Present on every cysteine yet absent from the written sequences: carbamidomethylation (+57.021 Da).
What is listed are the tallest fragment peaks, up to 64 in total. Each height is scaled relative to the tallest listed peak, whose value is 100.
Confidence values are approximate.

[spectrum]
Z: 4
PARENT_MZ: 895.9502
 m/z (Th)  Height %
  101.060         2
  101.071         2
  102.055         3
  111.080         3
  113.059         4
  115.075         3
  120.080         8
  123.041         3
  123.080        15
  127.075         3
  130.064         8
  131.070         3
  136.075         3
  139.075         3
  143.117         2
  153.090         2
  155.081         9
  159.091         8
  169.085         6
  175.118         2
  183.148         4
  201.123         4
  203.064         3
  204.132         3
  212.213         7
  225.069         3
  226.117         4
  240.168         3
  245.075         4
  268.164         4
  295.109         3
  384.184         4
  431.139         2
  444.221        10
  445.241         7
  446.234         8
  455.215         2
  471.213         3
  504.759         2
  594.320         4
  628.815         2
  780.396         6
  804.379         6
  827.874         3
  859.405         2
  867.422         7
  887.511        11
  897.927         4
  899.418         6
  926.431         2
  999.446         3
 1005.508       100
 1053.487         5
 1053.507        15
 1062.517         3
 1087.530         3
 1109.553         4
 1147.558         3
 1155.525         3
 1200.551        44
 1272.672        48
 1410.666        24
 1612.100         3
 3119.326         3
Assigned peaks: 594.320 y5, 780.396 y6, 1005.508 y8, 1272.672 y11, 431.139 b4, 1053.487 b9, 1200.551 b10, 1410.666 b12, 155.081 int. PG, 201.123 int. SL, 226.117 int. PQ, 245.075 int. DE, 268.164 int. PGI, 384.184 int. PSAQ, 101.071 immonium Q, 102.055 immonium E, 120.080 immonium F, 136.075 immonium Y, 159.091 immonium W
Proposed sequence: DADEPQRLQFPLPSAQWSLEPGIPQWANYVK
Match probability: 60%
Observed mass: 3579.772 Da

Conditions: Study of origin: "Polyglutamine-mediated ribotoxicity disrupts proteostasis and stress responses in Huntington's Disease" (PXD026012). Organisms in this study: Homo sapiens and Mus musculus. Proteins were subjected to digestion with trypsin. These are deconvoluted peaks, so an ion of higher charge, the precursor included, can appear at its 1+ m/z.